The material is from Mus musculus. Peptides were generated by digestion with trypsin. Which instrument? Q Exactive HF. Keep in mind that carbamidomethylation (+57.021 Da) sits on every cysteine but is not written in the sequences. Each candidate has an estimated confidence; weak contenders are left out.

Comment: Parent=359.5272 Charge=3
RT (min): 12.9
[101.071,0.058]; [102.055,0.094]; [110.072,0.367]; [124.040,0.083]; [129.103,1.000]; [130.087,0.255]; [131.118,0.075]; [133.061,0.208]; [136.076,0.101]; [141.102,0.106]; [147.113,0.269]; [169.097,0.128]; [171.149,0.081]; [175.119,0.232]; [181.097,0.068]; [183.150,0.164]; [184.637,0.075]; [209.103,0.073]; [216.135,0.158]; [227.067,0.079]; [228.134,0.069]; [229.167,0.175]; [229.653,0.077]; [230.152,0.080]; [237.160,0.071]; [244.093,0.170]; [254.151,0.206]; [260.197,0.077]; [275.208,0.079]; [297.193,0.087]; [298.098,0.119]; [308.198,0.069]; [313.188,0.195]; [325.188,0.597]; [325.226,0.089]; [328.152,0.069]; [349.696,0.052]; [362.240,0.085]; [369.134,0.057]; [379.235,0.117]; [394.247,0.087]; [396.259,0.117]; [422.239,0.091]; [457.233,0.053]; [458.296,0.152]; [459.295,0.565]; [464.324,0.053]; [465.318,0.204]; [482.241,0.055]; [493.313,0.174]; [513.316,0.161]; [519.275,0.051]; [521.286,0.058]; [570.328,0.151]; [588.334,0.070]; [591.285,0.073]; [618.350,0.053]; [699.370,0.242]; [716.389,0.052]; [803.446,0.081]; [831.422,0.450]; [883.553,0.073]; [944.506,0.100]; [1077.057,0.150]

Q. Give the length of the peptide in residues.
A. It has 9 residues.

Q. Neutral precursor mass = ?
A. The neutral mass is 1075.560 Da, from (m/z − 1.00728) × 3.

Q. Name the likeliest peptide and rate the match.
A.
* LCHAHPTLK - 98%

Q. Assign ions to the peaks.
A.
- 129.10: y1-18
- 325.19: y6-17^2+
- 110.07: immonium H
- 147.11: y1
- 130.09: y1-17
- 458.30: y4
- 803.45: y7
- 260.20: y2
- 229.65: y4^2+
- 369.13: int CHA
- 482.24: y8^2+

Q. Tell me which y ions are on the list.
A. y1, y2, y4, y7 and y8.

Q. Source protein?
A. Acyl-coenzyme A thioesterase 11 (Acot11, Q8VHQ9), residues 258 to 266.

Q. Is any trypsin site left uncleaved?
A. No.